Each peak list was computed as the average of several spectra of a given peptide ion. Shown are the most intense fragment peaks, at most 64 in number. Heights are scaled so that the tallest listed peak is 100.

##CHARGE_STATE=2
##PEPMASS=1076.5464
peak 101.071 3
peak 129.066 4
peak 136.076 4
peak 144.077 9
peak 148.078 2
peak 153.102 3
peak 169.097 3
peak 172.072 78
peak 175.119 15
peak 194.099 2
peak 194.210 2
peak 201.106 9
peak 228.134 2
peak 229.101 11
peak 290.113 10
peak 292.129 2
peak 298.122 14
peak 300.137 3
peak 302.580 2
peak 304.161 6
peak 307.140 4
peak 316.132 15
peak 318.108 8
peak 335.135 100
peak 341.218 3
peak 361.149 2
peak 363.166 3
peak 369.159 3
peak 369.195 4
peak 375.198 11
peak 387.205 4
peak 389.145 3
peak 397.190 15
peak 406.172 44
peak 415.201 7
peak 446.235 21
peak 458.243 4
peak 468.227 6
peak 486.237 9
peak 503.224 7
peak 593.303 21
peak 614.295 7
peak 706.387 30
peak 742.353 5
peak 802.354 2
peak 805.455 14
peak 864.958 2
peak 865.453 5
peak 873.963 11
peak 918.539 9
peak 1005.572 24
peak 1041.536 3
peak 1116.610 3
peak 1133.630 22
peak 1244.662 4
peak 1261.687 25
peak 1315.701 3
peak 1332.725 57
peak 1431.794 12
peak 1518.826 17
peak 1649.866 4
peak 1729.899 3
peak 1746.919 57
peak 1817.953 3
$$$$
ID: [Carbamyl]-QYAPMSVAQQSLVLFAAER
Confidence: 99%
Source protein: ATP synthase subunit alpha (atpA, P0ABB0)
Protein's organism: Escherichia coli
Stretches of unproven order: none
Explained peaks:
175.119	y(1)
304.161	y(2)
375.198	y(3)
446.235	y(4)
593.303	y(5)
706.387	y(6)
805.455	y(7)
918.539	y(8)
1005.572	y(9)
1133.630	y(10)
1261.687	y(11)
1332.725	y(12)
1431.794	y(13)
1518.826	y(14)
1649.866	y(15)
1746.919	y(16)
873.963	y(16)++
1817.953	y(17)
172.072	b(1)
335.135	b(2)
406.172	b(3)
503.224	b(4)
1116.610	y(10)-NH3
1244.662	y(11)-NH3
1315.701	y(12)-NH3
1729.899	y(16)-NH3
864.958	y(16)-H2O++
865.453	y(16)-NH3++
318.108	b(2)-NH3
389.145	b(3)-NH3
802.354	b(7)-H2O
144.077	a(1)
307.140	a(2)
169.097	internal AP
201.106	internal PM-CO
229.101	internal PM
298.122	internal PMS-H2O
300.137	internal APM
316.132	internal PMS
415.201	internal PMSV
486.237	internal PMSVA
614.295	internal PMSVAQ
101.071	imm. Q
136.076	imm. Y

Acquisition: Origin (species): Escherichia coli. Peptide fragmentation: HCD.